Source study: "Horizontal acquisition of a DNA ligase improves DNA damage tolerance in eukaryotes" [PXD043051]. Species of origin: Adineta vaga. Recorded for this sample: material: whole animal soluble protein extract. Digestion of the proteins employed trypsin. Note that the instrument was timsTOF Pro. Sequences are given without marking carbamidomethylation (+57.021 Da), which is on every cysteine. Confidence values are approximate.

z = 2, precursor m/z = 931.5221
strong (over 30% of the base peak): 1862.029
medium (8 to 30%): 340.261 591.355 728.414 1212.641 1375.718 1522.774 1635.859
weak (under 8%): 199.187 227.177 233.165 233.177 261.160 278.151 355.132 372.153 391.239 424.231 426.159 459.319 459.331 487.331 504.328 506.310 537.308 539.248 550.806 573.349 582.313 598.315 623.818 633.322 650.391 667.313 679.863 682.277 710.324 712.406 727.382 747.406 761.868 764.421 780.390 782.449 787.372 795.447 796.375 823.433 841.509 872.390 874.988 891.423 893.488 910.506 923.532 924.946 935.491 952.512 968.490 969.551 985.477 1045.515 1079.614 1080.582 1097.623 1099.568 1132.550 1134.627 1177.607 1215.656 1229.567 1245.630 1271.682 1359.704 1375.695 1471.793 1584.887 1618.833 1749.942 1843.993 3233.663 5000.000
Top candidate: LLLFYDQQIHSLLMK [99%]
Modified residues: none
Elemental formula: C88H140N20O22S
Theoretical neutral mass: 1861.0172 Da
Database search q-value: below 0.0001
Explained peaks: b2 (227.18), internal LF-CO (233.17), internal LF (261.16), y2 (278.15), b3 (340.26), internal DQQ (372.15), y3 (391.24), a4 (459.33), b4 (487.33), y4 (504.33), internal LLFY (537.31), internal LFYD (539.25), y5-H2O (573.35), y5 (591.36), y10-NH3++ (598.32), b5 (650.39), b11++ (679.86), b12-H2O++ (727.38), y6 (728.41), b6-H2O (747.41), y7 (841.51), y14++ (874.99), b7 (893.49), y8-NH3 (952.51), y8 (969.55), y9-H2O (1079.61), y9-NH3 (1080.58), y9 (1097.62), b9 (1134.63), y10 (1212.64), b10 (1271.68), y11 (1375.70), b12 (1471.79), y12 (1522.77), b13 (1584.89), y13-NH3 (1618.83), y13 (1635.86), p (1862.03)